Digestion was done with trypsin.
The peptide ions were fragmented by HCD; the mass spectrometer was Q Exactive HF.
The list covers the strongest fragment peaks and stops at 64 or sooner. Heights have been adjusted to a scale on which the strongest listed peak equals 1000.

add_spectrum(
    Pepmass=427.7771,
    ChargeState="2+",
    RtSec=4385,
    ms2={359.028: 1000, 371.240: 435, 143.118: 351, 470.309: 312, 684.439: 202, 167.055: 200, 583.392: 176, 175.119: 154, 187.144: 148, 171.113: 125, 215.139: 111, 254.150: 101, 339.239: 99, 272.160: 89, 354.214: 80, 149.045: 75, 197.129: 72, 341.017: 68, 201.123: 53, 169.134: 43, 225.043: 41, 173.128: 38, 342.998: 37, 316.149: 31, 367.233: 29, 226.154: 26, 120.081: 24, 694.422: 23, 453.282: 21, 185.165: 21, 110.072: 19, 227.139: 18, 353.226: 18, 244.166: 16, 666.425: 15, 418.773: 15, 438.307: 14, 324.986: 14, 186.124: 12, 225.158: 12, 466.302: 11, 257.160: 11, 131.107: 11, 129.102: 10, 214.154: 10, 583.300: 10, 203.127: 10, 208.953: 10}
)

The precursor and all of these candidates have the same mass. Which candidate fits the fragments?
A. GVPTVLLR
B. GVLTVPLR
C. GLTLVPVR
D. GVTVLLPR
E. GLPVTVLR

Option C.

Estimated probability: 99%
Explained peaks:
  371.240 y3
  143.118 a2
  470.309 y4
  684.439 y6
  583.392 y5
  175.119 y1
  187.144 int(LT-CO)
  171.113 b2
  215.139 int(LT)
  254.150 b3-H2O
  272.160 b3
  354.214 y3-NH3
  197.129 int(VP)
  169.134 int(VP-CO)
  367.233 b4-H2O
  453.282 y4-NH3
  244.166 a3
  666.425 y6-H2O
  418.773 precursor-H2O^2+
  466.302 b5-H2O
  257.160 y2-NH3